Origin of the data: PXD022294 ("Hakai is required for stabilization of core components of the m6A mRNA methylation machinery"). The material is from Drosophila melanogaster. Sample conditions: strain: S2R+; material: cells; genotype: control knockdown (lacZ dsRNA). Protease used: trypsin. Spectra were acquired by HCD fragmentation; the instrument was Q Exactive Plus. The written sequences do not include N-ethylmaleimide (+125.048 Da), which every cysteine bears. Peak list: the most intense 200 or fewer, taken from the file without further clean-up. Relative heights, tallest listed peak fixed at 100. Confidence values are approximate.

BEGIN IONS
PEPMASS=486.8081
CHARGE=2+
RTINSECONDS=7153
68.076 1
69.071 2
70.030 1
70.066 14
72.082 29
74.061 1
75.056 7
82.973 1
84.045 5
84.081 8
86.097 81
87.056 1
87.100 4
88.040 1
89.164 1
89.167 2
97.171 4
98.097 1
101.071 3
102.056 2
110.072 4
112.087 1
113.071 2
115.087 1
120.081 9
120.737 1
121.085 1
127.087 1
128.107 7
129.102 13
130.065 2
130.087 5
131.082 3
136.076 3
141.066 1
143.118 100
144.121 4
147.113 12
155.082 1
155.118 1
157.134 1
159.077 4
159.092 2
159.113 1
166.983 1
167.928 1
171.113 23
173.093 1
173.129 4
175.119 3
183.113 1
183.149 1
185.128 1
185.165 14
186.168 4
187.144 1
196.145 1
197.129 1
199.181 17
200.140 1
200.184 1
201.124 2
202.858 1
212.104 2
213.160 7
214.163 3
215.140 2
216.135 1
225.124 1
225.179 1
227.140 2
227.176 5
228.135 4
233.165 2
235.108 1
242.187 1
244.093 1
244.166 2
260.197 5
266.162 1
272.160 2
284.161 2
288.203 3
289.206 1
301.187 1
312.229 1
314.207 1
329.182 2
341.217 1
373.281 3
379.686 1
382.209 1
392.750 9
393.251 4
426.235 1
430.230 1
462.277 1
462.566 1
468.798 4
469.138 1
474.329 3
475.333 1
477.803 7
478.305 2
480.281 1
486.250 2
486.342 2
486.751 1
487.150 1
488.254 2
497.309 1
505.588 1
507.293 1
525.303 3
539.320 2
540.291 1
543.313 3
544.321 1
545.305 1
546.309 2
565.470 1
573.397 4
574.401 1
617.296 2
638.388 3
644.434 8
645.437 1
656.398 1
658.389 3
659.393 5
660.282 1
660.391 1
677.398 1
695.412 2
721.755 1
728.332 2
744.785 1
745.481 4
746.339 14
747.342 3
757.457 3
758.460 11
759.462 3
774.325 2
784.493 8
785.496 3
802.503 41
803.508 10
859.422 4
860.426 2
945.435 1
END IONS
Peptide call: GIGTAVTLIK
Conf.: firm, 99%
Modifications: none | Chemical formula: C44H81N11O13 | Calculated monoisotopic mass: 971.6015 Da | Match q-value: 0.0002 | Precursor neutral mass: 971.602 Da | Residues whose order the peaks leave open: G1-I2
Matched peaks: 143.12 [a2], 86.10 [L/I immonium], 802.50 [y8], 72.08 [V immonium], 171.11 [b2], 199.18 [internal LI-CO], 129.10 [y1-H2O], 147.11 [y1], 803.51 [y8 M+1], 392.75 [y8-H2O 2+], 784.49 [y8-H2O], 84.08 [K-NH3 immonium], 644.43 [y6], 477.80 [prec-H2O 2+], 260.20 [y2], 130.09 [y1-NH3], 227.18 [internal LI], 573.40 [y5], 87.10 [L/I immonium M+1], 144.12 [a2 M+1], 228.14 [b3], 159.08 [internal GT], 745.48 [y7], 393.25 [y8-H2O 2+ M+1], 173.13 [internal VT-CO], 474.33 [y4], 373.28 [y3], 131.08 [internal GT-CO], 785.50 [y8-H2O M+1], 201.12 [internal VT], 215.14 [internal TL], 329.18 [b4], 478.31 [prec-H2O 2+ M+1], 272.16 [internal IGT], 695.41 [b8-H2O], 74.06 [T immonium], 301.19 [a4], 475.33 [y4 M+1], 645.44 [y6 M+1], 187.14 [internal TL-CO], 197.13 [internal TL-H2O], 242.19 [y2-H2O], 183.11 [internal VT-H2O], 155.08 [internal TA-H2O], 574.40 [y5 M+1], 382.21 [b5-H2O], 200.14 [a3], 173.09 [internal TA], 141.07 [internal GT-H2O], 314.21 [y6-NH3 2+], 200.18 [internal LI-CO M+1]
Further peaks fit a co-eluting peptide: VIVLQEIR/2 at m/z 485.31, with 175.12 [y1], 213.16 [b2], 288.20 [y2], 312.23 [b3], 545.31 [y4], 658.39 [y5], 757.46 [y6]